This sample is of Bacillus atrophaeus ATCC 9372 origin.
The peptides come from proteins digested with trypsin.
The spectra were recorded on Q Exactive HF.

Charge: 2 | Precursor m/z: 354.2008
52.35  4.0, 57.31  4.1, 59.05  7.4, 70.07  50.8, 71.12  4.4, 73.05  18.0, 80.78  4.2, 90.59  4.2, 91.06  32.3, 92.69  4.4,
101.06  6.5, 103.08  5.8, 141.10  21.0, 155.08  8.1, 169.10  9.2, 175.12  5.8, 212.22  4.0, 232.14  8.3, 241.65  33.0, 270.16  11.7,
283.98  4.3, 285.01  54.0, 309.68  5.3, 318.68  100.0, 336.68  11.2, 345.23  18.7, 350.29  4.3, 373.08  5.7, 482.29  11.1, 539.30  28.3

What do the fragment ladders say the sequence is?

A precursor at m/z 354.2008 with charge 2+ means a neutral mass of 706.387 Da.

The y series goes from the C-terminus, and its starting value is water plus a proton (19.018):
y1 175.12: +156.10 = R
y2 232.14: +57.02 = G
y3 345.23: +113.09 = L/I
y4 482.29: +137.06 = H
y5 539.30: +57.01 = G
Subtract the last y ion from the whole peptide (MH+): 168.09 = a gap that may be A + P (this step gives no order)

Together the steps give <gap 168.09>GHLGR, with each open stretch written as its mass. I and L are not distinguished.

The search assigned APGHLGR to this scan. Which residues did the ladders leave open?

168.09 Da is AP, whose residues add up to 168.090.
The whole peptide comes to 706.387 Da, against 706.387 measured.

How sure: 99%
Peaks accounted for:
  318.68 y6^2
  70.07 immonium P
  241.65 y4^2
  539.30 y5
  141.10 a2
  345.23 y3
  270.16 y5^2
  482.29 y4
  169.10 b2
  232.14 y2
  155.08 int(PG)
  175.12 y1